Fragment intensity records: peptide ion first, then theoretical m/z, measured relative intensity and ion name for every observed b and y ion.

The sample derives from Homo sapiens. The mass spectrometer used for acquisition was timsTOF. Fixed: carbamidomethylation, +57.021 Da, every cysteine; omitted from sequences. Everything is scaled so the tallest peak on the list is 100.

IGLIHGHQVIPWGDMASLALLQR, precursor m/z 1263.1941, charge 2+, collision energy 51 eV
416.262(48) "y3";534.340(40) "b5";728.420(95) "b7";871.536(100) "y8";955.547(62) "b9";
1068.631(89) "b10"

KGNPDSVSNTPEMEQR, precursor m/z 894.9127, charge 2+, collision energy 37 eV
512.246(38) "b5";789.356(100) "y6";890.404(44) "y7";899.422(64) "b9";1190.547(57) "y10";
1226.565(26) "b12";1277.579(43) "y11"

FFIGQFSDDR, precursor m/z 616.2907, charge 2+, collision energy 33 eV
290.146(14) "y2";295.144(26) "b2";405.173(25) "y3";408.228(19) "b3";465.250(19) "b4";
492.205(14) "y4";593.308(14) "b5";639.273(44) "y5";767.332(10) "y6";824.353(100) "y7";
827.409(11) "b7";937.437(74) "y8";942.436(11) "b8";1084.506(19) "y9"

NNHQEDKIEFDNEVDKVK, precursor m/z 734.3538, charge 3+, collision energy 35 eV
246.181(61) "y2";359.211(34) "y6²⁺";374.276(81) "y3";490.233(41) "b8²⁺";494.211(42) "b4";
547.280(39) "y9²⁺";554.755(33) "b9²⁺";588.372(53) "y5";611.801(36) "y10²⁺";668.343(100) "y11²⁺";
685.802(44) "b11²⁺";717.414(31) "y6";732.391(48) "y12²⁺";738.280(27) "b6";831.457(35) "y7";
854.425(18) "y14²⁺";866.375(23) "b7";914.393(17) "b15²⁺";918.455(43) "y15²⁺";978.440(65) "b16²⁺";
979.459(19) "b8";986.984(41) "y16²⁺";1027.974(47) "b17²⁺";1093.552(64) "y9";1222.595(22) "y10"

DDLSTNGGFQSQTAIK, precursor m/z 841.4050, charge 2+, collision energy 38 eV
260.197(64) "y2";344.145(100) "b3";431.177(39) "b4";432.282(30) "y4";560.340(73) "y5";
647.372(64) "y6";775.431(47) "y7";979.521(30) "y9";1036.542(67) "y10"